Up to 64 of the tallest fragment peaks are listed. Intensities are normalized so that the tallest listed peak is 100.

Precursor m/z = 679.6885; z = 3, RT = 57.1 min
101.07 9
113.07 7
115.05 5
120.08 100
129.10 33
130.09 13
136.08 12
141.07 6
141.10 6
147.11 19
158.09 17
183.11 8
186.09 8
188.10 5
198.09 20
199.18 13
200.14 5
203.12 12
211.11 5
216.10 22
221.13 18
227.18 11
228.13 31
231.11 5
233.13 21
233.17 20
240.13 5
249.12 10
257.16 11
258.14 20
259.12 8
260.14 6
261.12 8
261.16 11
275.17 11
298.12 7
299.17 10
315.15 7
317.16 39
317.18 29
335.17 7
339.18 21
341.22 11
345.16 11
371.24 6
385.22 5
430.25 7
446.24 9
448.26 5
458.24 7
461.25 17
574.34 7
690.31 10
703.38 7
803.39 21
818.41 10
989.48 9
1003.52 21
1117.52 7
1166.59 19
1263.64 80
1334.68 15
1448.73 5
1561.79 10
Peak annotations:
101.07,Q immonium
115.05,b2
120.08,F immonium
129.10,y1-H2O
130.09,y1-NH3
136.08,Y immonium
147.11,y1
158.09,int(NA-CO)
186.09,int(NA)
188.10,a3
198.09,b3-H2O
199.18,int(LL-CO)
200.14,int(LN-CO)
216.10,b3
221.13,int(TF-CO)
227.18,int(LL)
228.13,int(LN)
231.11,int(TF-H2O)
233.13,int(PY-CO)
233.17,int(FL-CO)
249.12,int(TF)
257.16,y2-H2O
258.14,y2-NH3
261.12,int(PY)
261.16,int(FL)
275.17,y2
299.17,int(LNA)
315.15,int(WQ)
341.22,int(LLN)
345.16,b4-H2O
446.24,int(PYGK)
458.24,b5-H2O
461.25,y3
574.34,y4
690.31,int(PYGKDE)
703.38,b7
818.41,y6
1003.52,y8
1166.59,y9
1263.64,y10
1334.68,b13
1448.73,y12
Best hit: GGTFLLNAPYGKDEIWQK - near certain, 99%
Modified residues: none | Molecular formula: C95H141N23O27 | Matched intensity: 75% | Backbone bonds with an ion: 13 of 17

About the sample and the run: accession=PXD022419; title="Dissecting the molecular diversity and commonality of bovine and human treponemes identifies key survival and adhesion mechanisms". The sample: material: cell pellet. Enzyme: trypsin. MS/MS acquired on Q Exactive.